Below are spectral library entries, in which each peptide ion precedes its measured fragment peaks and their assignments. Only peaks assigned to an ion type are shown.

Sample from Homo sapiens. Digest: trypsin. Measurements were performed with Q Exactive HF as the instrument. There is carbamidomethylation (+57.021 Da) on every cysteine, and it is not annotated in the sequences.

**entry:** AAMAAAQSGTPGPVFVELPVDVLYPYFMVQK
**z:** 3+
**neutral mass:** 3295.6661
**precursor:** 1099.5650
Mass,INTENSITY,Annotation
120.081,0.327,imm. F
147.113,0.078,y1
169.134,0.326,int PV-CO
197.129,0.147,int PV
219.150,0.081,int VF-CO
247.145,0.159,int VF
258.145,0.084,y2-NH3
261.124,0.179,int YP
274.122,0.161,b3
275.172,0.065,y2
312.156,0.708,int PVD
344.199,0.251,int PVF
345.158,0.143,b4
351.202,0.221,int PGPV
374.237,0.130,y3
376.186,0.154,int FVE
408.190,0.248,int PYF
411.226,0.369,int PVDV
416.195,0.262,b5
425.237,0.075,int LPVD
487.234,0.276,b6
498.273,0.275,int PGPVF
505.280,0.165,y4
524.308,0.208,int PVDVL
539.231,0.086,int PYFM
597.338,0.217,int PGPVFV
615.294,0.235,b7
638.300,0.202,int PYFMV
652.347,0.191,y5
687.370,0.070,int PVDVLY
702.318,0.221,b8
842.386,0.169,b10-H2O
860.392,0.256,b10
912.466,1.000,y7
1075.535,0.731,y8
1188.609,0.271,y9
1210.579,0.152,b14
1287.675,0.062,y10
1402.705,0.165,y11
1598.819,0.499,y13
$$$$
Estimated probability: 99%

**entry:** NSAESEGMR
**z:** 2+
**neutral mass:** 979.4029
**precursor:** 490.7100
Mass,INTENSITY,Annotation
158.092,0.161,y1-NH3
174.088,0.312,a2
175.119,0.995,y1
202.083,0.632,b2
363.183,0.264,y3
579.258,0.906,y5
708.295,0.813,y6
779.341,1.000,y7
866.359,0.246,y8
$$$$
Estimated probability: 99%

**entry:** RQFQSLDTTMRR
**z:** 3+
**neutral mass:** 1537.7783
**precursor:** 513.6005
Mass,INTENSITY,Annotation
101.071,0.098,imm. Q
112.087,0.089,imm. R-NH3
120.081,0.892,imm. F
175.119,0.701,y1
315.163,0.133,b5-H2O++
332.682,1.000,y5++
432.227,0.105,b3
445.234,0.101,y3-NH3
507.596,0.083,p-H2O+++
507.924,0.601,p-NH3+++
530.257,0.092,b9-H2O++
546.280,0.093,y4-NH3
560.291,0.101,b4
647.331,0.493,b5
683.337,0.085,y11-NH3++
691.844,0.343,y11++
762.357,0.110,y6-NH3
875.436,0.591,b7
$$$$
Estimated probability: 98%

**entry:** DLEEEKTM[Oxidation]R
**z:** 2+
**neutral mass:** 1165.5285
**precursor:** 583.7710
Mass,INTENSITY,Annotation
102.055,0.080,imm. E
104.053,0.036,imm. M
112.087,0.044,imm. R-NH3
158.092,0.040,y1-NH3
175.119,0.328,y1
201.123,1.000,a2
215.138,0.041,int LE-CO
229.118,0.310,b2
241.083,0.035,int EE-H2O
243.133,0.036,int LE
258.154,0.026,y2-CH4SO
259.091,0.042,int EE
322.153,0.026,y2
358.161,0.100,b3
359.203,0.140,y3-CH4SO
396.188,0.040,y6-H2O++
405.192,0.020,y6++
423.202,0.077,y3
437.717,0.086,y7-CH4SO++
460.709,0.091,y7-H2O++
469.716,0.040,y7++
470.218,0.045,y7++ 13C
487.299,0.147,y4-CH4SO
494.260,0.046,y8-CH4SO++
526.251,0.027,y8++
551.296,0.088,y4
551.772,0.147,p-CH4SO++
680.346,0.070,y5
745.383,0.253,y6-CH4SO
791.372,0.033,y6-H2O
809.379,0.130,y6
874.424,0.269,y7-CH4SO
938.423,0.114,y7
$$$$
Estimated probability: 99%

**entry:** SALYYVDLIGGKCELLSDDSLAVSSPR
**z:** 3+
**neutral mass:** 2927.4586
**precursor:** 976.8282
Mass,INTENSITY,Annotation
131.082,0.105,a2
136.076,0.394,imm. Y
159.077,0.188,b2
272.162,0.710,b3
359.204,0.231,y3
378.165,0.143,int YVD
407.226,0.137,a4
435.222,0.337,b4
446.235,0.707,y4
545.308,0.364,y5
616.340,0.808,y6
729.426,0.149,y7
812.370,0.111,b7
816.453,0.605,y8
925.466,0.124,b8
931.473,0.480,y9
945.976,0.121,y18++
1002.517,0.138,y19++
1046.507,0.441,y10
1133.544,1.000,y11
1166.083,0.127,y22++
1246.620,0.450,y12
1359.695,0.168,y13
$$$$
Estimated probability: 99%